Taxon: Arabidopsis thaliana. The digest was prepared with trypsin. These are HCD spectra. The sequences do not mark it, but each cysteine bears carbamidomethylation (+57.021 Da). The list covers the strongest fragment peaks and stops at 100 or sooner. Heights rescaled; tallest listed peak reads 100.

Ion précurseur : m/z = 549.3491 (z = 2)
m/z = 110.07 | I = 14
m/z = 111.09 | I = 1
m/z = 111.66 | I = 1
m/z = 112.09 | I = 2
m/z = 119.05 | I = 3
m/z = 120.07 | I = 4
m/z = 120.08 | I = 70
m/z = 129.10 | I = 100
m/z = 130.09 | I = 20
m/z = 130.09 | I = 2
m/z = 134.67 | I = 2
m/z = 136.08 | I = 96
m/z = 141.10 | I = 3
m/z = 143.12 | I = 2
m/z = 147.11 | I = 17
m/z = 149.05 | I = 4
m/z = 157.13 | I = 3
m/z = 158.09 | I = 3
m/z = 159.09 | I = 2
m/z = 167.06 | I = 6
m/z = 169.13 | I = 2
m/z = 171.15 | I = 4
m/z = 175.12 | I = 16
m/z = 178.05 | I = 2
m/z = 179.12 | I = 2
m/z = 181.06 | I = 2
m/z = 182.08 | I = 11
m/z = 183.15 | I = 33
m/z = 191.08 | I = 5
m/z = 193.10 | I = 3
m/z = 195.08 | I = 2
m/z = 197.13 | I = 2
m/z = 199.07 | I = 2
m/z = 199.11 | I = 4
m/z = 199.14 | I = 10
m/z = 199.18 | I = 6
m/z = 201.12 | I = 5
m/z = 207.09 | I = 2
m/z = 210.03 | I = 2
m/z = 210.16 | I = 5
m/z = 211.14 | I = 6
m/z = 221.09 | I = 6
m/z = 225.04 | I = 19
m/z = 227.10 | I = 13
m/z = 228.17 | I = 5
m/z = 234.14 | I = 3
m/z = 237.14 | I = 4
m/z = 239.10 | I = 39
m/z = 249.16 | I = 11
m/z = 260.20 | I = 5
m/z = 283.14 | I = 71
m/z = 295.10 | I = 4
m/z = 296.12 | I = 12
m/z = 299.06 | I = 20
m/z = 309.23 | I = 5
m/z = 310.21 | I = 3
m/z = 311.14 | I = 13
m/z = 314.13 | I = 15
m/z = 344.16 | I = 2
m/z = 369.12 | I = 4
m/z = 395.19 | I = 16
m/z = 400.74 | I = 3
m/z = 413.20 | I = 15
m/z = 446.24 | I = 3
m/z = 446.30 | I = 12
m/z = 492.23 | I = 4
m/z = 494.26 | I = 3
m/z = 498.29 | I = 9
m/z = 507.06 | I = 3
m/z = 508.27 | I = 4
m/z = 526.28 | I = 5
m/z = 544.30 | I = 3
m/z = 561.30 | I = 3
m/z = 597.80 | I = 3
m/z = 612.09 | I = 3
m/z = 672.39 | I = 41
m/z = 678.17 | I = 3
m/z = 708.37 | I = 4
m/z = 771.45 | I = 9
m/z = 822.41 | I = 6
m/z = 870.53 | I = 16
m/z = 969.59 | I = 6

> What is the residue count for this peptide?
10 residues.

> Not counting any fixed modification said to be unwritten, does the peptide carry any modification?
None.

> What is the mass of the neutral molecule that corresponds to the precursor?
With 1.00728 as the proton mass, (m/z − 1.00728) × 2 = 1096.684 Da.

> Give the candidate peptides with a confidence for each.
- KVVVPESVLK (confident)

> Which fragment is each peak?
129.10 (y1-H2O) | 130.09 (y1-NH3) | 147.11 (y1) | 210.16 (b2-H2O) | 211.14 (b2-NH3) | 228.17 (b2) | 260.20 (y2) | 309.23 (b3-H2O) | 310.21 (b3-NH3) | 446.30 (y4) | 672.39 (y6) | 771.45 (y7) | 870.53 (y8) | 969.59 (y9)

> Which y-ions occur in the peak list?
y1, y2, y4, y6, y7, y8 and y9.

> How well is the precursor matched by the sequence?
Error -1.8 ppm vs. calculated m/z 549.3501.